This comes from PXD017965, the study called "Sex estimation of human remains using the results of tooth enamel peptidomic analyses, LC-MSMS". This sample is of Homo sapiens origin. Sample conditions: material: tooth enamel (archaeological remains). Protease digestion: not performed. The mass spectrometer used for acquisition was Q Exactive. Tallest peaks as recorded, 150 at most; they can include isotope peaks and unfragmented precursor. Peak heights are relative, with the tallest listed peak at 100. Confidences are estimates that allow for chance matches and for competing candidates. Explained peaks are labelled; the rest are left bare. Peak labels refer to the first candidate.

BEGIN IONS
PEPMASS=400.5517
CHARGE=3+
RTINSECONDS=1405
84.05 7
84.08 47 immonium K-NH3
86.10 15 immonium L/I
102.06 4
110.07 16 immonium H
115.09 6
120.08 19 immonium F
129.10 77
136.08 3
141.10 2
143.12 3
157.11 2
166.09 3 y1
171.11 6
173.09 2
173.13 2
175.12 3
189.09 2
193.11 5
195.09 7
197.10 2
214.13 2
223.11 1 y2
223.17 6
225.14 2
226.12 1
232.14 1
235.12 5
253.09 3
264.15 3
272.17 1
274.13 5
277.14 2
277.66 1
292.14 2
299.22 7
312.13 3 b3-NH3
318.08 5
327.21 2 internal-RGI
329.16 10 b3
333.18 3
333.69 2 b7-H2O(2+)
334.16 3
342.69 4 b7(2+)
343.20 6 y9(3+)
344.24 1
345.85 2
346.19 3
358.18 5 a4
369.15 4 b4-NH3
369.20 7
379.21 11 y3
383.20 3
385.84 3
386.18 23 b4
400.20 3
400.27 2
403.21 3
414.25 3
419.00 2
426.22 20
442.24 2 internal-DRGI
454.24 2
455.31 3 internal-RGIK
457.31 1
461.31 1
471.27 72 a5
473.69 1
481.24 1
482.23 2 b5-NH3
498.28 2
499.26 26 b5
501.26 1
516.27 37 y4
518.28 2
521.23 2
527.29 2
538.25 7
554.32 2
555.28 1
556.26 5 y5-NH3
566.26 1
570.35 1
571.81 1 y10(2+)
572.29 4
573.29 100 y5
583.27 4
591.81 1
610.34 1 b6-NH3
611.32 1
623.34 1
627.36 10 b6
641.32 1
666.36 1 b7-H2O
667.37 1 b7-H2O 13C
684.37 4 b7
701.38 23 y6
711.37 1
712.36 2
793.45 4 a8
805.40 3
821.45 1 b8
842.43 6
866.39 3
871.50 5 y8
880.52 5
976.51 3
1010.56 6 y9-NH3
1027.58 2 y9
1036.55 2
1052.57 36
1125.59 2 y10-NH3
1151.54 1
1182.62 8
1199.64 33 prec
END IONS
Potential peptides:
- GDRGIKGHRGF: almost certain, 99%
Modifications: none | Chemical formula: C51H82N20O14 | Monoisotopic mass: 1198.6319 Da | Precursor mass error: +1.1 ppm | Intensity explained: 60% | Cleavages seen: 10 of 10 | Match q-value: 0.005 | Source protein: Collagen alpha-1(I) chain (COL1A1, P02452) | Observed mass: 1198.633 Da